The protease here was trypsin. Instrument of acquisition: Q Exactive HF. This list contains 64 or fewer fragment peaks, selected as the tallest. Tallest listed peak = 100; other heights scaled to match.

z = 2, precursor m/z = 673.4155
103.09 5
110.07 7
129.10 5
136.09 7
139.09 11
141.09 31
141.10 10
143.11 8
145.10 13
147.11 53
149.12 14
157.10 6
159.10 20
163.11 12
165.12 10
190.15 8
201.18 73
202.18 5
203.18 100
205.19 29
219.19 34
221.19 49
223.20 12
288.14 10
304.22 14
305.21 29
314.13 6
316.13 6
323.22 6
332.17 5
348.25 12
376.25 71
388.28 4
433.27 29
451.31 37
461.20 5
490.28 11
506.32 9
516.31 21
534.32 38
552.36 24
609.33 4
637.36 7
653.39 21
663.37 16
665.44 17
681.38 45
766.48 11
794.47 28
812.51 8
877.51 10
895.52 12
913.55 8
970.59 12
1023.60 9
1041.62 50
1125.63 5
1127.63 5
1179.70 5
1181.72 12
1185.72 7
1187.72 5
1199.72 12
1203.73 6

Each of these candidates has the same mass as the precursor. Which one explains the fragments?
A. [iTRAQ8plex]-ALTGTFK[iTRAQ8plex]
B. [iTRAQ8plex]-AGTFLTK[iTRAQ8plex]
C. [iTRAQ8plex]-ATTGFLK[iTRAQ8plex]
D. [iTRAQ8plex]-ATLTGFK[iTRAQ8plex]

Best fit: B

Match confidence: 0.98
Peak identities: {"y_1": 451.31, "y_2": 552.36, "y_3": 665.44, "y_4": 812.51, "y_6": 970.59, "b_1": 376.25, "b_2": 433.27, "b_3": 534.32, "b_4": 681.38, "b_5": 794.47, "b_6": 895.52, "b_3-H2O": 516.31, "b_4-H2O": 663.37, "b_6-H2O": 877.51, "a_1": 348.25, "a_3": 506.32, "a_4": 653.39, "tag ion": 305.21}